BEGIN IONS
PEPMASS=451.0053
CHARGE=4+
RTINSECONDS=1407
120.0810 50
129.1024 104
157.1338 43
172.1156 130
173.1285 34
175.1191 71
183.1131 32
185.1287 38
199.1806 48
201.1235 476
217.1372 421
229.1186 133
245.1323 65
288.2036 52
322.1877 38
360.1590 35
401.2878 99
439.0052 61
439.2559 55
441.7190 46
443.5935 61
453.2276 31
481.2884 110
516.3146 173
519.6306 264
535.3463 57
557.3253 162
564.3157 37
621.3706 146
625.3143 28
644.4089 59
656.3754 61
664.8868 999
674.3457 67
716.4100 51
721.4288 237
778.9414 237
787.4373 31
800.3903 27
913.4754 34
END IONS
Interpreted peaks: y1 +R 175.1191, y2 +I 288.2036, y3 +I 401.2878, y4 +D 516.3146, y5 +K 644.4089, y9++ 535.3463, y11++ +GD 621.3706, y12++ +S 664.8868, y12+++ 443.5935, y13++ +I 721.4288, y13+++ 481.2884, y14++ +D 778.9414, y14+++ 519.6306, y15+++ +L 557.3253, b2 +ML 245.1323, b3 +D 360.1590, y12-NH3++ 656.3754, a2 217.1372, int(IS-CO) 173.1285, int(IS-H2O) 183.1131, int(IS) 201.1235, int(LD) 229.1186
Putative IDs:
1. MLDISGDRGVLKDIIR: 0.99
PTMs: none; Chemical formula: C77H137N23O24S; Mass error: -0.4 ppm; Matched intensity: 81%; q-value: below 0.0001; Source protein: Inactive peptidyl-prolyl cis-trans isomerase FKBP6 (Fkbp6, Q91XW8); Position in protein: 29-44; Protein's organism: Mus musculus

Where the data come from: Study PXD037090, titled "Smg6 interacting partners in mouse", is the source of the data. Sample species: Mus musculus. The study asks how the NMD endonuclease SMG6 acts in male germ cells and whether it links to the chromatoid body and the piRNA pathway. Testis lysates from adult mice were immunoprecipitated with anti-SMG6, anti-SMG7 or rabbit IgG control, and the bound proteins were identified by mass spectrometry. The sample: material: chromatoid body from testis; genotype: control (Smg6 floxed, Ngn3-Cre negative); extract: DDX4 immunoprecipitation (chromatoid body isolation). Digestion was done with trypsin. Acquisition details: instrument LTQ Orbitrap Elite, fragmentation HCD.